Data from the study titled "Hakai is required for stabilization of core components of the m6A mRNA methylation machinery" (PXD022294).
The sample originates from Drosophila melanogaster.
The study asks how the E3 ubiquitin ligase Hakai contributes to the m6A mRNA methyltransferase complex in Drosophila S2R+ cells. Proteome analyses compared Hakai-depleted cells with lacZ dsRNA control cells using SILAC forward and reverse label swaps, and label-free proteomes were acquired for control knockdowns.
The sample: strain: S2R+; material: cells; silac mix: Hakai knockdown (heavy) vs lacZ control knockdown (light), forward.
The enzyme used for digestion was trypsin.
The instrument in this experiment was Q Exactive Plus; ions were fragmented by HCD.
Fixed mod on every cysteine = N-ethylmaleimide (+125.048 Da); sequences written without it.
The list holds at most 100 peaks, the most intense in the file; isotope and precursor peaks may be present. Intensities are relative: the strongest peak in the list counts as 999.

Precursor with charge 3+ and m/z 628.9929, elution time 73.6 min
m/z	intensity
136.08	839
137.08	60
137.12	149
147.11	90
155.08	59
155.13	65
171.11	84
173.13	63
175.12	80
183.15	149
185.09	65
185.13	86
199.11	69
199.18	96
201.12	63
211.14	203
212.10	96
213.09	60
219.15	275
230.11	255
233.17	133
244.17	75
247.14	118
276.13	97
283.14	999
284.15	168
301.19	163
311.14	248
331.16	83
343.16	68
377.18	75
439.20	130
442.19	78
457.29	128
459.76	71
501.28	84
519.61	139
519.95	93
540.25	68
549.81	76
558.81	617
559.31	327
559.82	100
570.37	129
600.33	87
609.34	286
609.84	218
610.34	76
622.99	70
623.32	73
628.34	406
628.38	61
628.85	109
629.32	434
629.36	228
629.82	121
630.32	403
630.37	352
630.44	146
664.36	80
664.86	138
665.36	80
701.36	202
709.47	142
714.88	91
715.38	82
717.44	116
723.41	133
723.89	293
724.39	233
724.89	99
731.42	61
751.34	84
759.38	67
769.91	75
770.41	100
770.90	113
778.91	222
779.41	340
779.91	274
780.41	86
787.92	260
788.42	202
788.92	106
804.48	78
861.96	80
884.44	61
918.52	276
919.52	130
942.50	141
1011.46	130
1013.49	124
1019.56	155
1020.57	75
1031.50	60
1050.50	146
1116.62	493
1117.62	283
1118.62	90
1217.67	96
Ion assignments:
283.14	a2
136.08	imm. Y
558.81	y11^2+
1116.62	y11
779.41	y15-NH3^2+
559.31	y11^2+ M+1
723.89	y14^2+
609.34	y12^2+
1117.62	y11 M+1
918.52	y9
779.91	y15-NH3^2+ M+1
787.92	y15^2+
230.11	int. QT
311.14	b2
724.39	y14^2+ M+1
778.91	y15-H2O^2+
609.84	y12^2+ M+1
788.42	y15^2+ M+1
284.15	a2 M+1
301.19	y3
1019.56	y10
664.86	y13-NH3^2+
439.20	b3
919.52	y9 M+1
570.37	y5
457.29	y4
717.44	y6
788.92	y15^2+ M+2
559.82	y11^2+ M+2
724.89	y14^2+ M+2
276.13	int. FQ
1217.67	y12
212.10	int. QT-H2O
714.88	y14-H2O^2+
1118.62	y11 M+2
147.11	y1
600.33	y12-H2O^2+
780.41	y15-NH3^2+ M+2
171.11	int. TP-CO
501.28	y10-H2O^2+
751.34	b6-H2O
331.16	int. TQT
715.38	y14-H2O^2+ M+1
664.36	y13-H2O^2+
665.36	y13-NH3^2+ M+1
804.48	y7
610.34	y12^2+ M+2
549.81	y11-H2O^2+
1020.57	y10 M+1
377.18	int. FQT
623.32	precursor-H2O^3+ M+1
459.76	y9^2+
622.99	precursor-H2O^3+
199.11	int. TP
540.25	b4
137.08	imm. Y M+1
155.08	int. PG
Peptide: YFQTQTPTGGSFIRPGK, 99%
Modifications: none; Precursor mass error: +2.1 ppm; Cleavages seen: 13 of 16; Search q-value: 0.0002